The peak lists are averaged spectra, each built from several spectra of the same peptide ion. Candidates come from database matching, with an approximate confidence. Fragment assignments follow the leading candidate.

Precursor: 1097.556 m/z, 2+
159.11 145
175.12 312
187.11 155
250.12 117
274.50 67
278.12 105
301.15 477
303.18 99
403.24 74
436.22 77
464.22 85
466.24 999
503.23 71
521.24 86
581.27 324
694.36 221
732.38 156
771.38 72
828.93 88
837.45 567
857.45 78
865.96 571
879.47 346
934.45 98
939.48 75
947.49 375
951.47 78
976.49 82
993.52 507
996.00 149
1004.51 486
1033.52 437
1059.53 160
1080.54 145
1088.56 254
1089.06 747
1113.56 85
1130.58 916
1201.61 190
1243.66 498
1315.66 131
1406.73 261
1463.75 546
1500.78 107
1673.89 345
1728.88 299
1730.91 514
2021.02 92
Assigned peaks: {"a2": 159.11, "y1": 175.12, "b2": 187.11, "int NY-28": 250.12, "int NY": 278.12, "b3": 301.15, "y2": 303.18, "a4": 436.22, "b4": 464.22, "y3": 466.24, "b5-18": 503.23, "b5": 521.24, "y4": 581.27, "y5": 694.36, "y12^2+": 732.38, "b8-17": 771.38, "y14-17^2+": 828.93, "y14^2+": 837.45, "y15-17^2+": 857.45, "y15^2+": 865.96, "y7": 879.47, "b9-17": 934.45, "y16^2+": 947.49, "b9": 951.47, "y8-17": 976.49, "y8": 993.52, "y17-17^2+": 996.00, "y17^2+": 1004.51, "precursor-18^2+": 1088.56, "precursor-17^2+": 1089.06, "y9-17": 1113.56, "y9": 1130.58, "b11": 1201.61, "y10": 1243.66, "b12": 1315.66, "y11": 1406.73, "y12": 1463.75, "b14": 1500.78, "y14": 1673.89, "b16": 1728.88, "y15": 1730.91}
Putative IDs:
* SVNYGPLGYIHNGKIDYQR [0.99]
Matched intensity: 92%
Organism: Escherichia coli
Stretches of unproven order: S1-V2, P6-L7, G13-K14

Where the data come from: Material from Escherichia coli was analysed. Spectra were acquired by HCD fragmentation.